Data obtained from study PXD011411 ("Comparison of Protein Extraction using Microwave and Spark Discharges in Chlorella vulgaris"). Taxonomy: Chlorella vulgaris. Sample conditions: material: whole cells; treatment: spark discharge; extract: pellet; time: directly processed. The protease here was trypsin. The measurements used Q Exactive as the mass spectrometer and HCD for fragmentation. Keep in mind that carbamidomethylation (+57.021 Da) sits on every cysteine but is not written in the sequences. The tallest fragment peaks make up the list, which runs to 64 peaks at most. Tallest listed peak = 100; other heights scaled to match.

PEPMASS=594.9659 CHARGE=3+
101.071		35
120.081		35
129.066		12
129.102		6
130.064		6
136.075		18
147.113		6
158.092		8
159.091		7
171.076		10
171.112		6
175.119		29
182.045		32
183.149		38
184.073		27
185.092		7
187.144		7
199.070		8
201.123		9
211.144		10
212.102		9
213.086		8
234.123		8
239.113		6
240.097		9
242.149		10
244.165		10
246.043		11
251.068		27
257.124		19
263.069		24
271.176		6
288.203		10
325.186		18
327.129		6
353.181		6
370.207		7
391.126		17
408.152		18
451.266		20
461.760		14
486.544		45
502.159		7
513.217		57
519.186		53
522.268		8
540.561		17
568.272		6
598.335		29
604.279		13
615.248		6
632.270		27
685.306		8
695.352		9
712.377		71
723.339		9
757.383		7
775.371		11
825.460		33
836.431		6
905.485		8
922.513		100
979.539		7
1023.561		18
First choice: DM[Oxidation]QQLQTPLNFYLR [firm]
Modifications: oxidation on M2; Error: -0.7 ppm; Explained intensity: 63%; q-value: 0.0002; Protein: Cytochrome b-c1 complex subunit 7 (D9Q98_003500, A0A9D4TT02); Location: 85-98; Protein's organism: Chlorella vulgaris; Observed mass: 1781.876 Da
Identified fragments: 175.119 [y1], 288.203 [y2], 451.266 [y3], 598.335 [y4], 712.377 [y5], 825.460 [y6], 922.513 [y7], 461.760 [y7++], 1023.561 [y8], 263.069 [b2], 391.126 [b3], 519.186 [b4], 632.270 [b5], 158.092 [y1-NH3], 271.176 [y2-NH3], 695.352 [y5-NH3], 905.485 [y7-NH3], 199.070 [b2-CH4SO], 327.129 [b3-CH4SO], 502.159 [b4-NH3], 568.272 [b5-CH4SO], 615.248 [b5-NH3], 604.279 [a5], 183.149 [int(PL-CO)], 211.144 [int(PL)], 242.149 [int(QL)], 257.124 [int(QQ)], 325.186 [int(PLN)], 370.207 [int(QQL)], 101.071 [immonium Q], 120.081 [immonium F], 136.075 [immonium Y]